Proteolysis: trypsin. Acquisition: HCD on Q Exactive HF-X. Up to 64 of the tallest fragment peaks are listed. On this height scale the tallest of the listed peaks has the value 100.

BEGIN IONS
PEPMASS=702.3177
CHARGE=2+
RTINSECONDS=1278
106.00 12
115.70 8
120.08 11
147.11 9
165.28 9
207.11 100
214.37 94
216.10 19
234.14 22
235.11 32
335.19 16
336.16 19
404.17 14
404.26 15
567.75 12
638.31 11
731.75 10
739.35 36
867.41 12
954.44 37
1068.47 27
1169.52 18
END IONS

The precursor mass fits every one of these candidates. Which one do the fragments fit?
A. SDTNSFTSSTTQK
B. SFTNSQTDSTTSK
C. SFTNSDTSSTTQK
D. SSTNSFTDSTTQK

Chosen: B (SFTNSQTDSTTSK).

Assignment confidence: firm, 99%
Assignments: {"120.08": "imm. F", "147.11": "y1", "207.11": "a2", "216.10": "int(TN)", "234.14": "y2", "235.11": "b2", "335.19": "y3", "336.16": "b3", "638.31": "y6", "739.35": "y7", "867.41": "y8", "954.44": "y9", "1068.47": "y10", "1169.52": "y11"}